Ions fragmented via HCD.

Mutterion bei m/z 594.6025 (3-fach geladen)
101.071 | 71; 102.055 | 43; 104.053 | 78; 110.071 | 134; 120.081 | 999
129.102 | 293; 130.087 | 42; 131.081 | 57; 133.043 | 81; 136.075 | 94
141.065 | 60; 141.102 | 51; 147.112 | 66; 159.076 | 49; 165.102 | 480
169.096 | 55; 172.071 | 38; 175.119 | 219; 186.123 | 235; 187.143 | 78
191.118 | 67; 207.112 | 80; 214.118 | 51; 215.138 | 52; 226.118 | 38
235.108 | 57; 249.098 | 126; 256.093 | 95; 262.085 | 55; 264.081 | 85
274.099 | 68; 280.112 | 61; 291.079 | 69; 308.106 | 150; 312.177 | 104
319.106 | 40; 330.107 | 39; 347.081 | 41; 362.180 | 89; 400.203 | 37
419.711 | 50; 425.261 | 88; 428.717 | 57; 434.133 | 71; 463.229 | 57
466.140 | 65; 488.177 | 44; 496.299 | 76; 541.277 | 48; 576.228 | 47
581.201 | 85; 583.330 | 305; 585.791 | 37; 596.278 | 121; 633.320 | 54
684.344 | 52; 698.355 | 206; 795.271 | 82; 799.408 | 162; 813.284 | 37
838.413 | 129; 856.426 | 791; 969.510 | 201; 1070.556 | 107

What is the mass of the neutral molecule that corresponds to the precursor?
(m/z − 1.00728) × 3 = 1780.786 Da.

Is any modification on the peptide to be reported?
Yes. Reportable: carbamidomethylation on C2.

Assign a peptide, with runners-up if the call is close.
1. FC(cam)GTDMTIGTDSALHR (0.99)

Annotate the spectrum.
104.05 imm(M); 110.07 imm(H); 120.08 imm(F); 131.08 GT-CO internal; 133.04 imm(C(cam)); 141.07 GT-H2O internal; 159.08 GT internal; 175.12 y1; 187.14 TI-CO internal; 215.14 TI internal; 280.11 a2; 308.11 b2; 312.18 y2; 319.11 C(cam)GT internal; 400.20 y7++; 419.71 y8-H2O++; 425.26 y3; 428.72 y8++; 434.13 C(cam)GTD internal; 496.30 y4; 581.20 b5; 583.33 y5; 698.36 y6; 799.41 y7; 813.28 b7; 838.41 y8-H2O; 856.43 y8; 969.51 y9; 1070.56 y10

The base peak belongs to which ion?
Identity of m/z 120.081: imm(F) - the immonium ion of phenylalanine.

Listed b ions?
b2, b5 and b7.